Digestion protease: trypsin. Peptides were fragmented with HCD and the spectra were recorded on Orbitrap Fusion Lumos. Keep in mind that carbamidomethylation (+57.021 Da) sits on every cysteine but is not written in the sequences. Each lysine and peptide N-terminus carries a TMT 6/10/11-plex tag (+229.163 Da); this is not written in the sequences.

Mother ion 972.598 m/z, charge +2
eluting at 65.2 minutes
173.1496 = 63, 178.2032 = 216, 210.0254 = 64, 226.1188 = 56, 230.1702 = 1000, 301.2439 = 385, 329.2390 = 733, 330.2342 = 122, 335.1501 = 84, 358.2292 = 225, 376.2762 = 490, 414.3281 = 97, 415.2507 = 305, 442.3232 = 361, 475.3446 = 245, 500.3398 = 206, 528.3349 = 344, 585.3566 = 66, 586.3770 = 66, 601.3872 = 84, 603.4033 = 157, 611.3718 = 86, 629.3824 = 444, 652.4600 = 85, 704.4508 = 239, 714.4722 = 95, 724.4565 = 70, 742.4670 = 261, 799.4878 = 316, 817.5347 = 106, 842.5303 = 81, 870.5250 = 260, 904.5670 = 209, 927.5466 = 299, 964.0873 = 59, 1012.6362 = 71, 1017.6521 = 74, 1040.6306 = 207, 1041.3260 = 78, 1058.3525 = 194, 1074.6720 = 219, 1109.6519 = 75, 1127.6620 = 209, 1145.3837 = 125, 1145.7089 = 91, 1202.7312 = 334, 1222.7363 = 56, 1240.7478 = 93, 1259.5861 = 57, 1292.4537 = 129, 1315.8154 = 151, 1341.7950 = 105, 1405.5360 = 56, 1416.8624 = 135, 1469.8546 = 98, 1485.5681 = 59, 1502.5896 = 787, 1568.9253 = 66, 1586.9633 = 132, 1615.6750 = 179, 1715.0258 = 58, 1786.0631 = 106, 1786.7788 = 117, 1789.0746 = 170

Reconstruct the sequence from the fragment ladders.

The precursor at m/z 972.598 with charge 2+ has a neutral mass of 1943.181 Da.

The y series is read from the C-terminus and starts from water plus a proton (19.018):
y1 376.2762: +357.2584 = K(+229.16)
y2 475.3446: +99.0684 = V
y3 603.4033: +128.0587 = Q
y4 704.4508: +101.0475 = T
y5 817.5347: +113.0839 = L/I
y6 904.5670: +87.0323 = S
y7 1017.6521: +113.0851 = L/I
y8 1074.6720: +57.0199 = G
y9 1145.7089: +71.0369 = A
y10 1202.7312: +57.0223 = G
y11 1315.8154: +113.0842 = L/I
y12 1416.8624: +101.0470 = T
y14 1586.9633: +170.1009 = maybe A + V, or G + L/I; order not shown
Last y -> MH+ (whole peptide): 357.23 = Q with the terminal +229.16

The b ladder begins at 1.007 (a proton) and is read from the N-terminus:
b1 358.2292: +357.2219 = Q with the terminal +229.16
b2 415.2507: +57.0215 = G
b3 528.3349: +113.0842 = L/I
b4 629.3824: +101.0475 = T
b5 742.4670: +113.0846 = L/I
b6 799.4878: +57.0208 = G
b7 870.5250: +71.0372 = A
b8 927.5466: +57.0216 = G
b9 1040.6306: +113.0840 = L/I
b10 1127.6620: +87.0314 = S
b11 1240.7478: +113.0858 = L/I
b12 1341.7950: +101.0472 = T
b13 1469.8546: +128.0596 = Q
b14 1568.9253: +99.0707 = V
From the final b ion to the whole peptide (MH+ minus water): 357.25 = K(+229.16)

Peptide: QGLTLGAGLSLTQVK | calculated mass: 1943.182 Da. These steps cannot tell L from I.

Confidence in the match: 0.99
Ion assignments:
- 376.2762: y(1)+
- 475.3446: y(2)+
- 603.4033: y(3)+
- 704.4508: y(4)+
- 817.5347: y(5)+
- 904.5670: y(6)+
- 1017.6521: y(7)+
- 1074.6720: y(8)+
- 1145.7089: y(9)+
- 1202.7312: y(10)+
- 1315.8154: y(11)+
- 1416.8624: y(12)+
- 1586.9633: y(14)+
- 358.2292: b(1)+
- 415.2507: b(2)+
- 528.3349: b(3)+
- 629.3824: b(4)+
- 742.4670: b(5)+
- 799.4878: b(6)+
- 870.5250: b(7)+
- 927.5466: b(8)+
- 1040.6306: b(9)+
- 1127.6620: b(10)+
- 1240.7478: b(11)+
- 1341.7950: b(12)+
- 1469.8546: b(13)+
- 1568.9253: b(14)+
- 586.3770: y(3)-NH3+
- 611.3718: b(4)-H2O+
- 724.4565: b(5)-H2O+
- 1109.6519: b(10)-H2O+
- 1222.7363: b(11)-H2O+
- 330.2342: a(1)+
- 500.3398: a(3)+
- 601.3872: a(4)+
- 714.4722: a(5)+
- 842.5303: a(7)+
- 1012.6362: a(9)+
- 964.0873: precursor-NH3++
- 230.1702: whole tag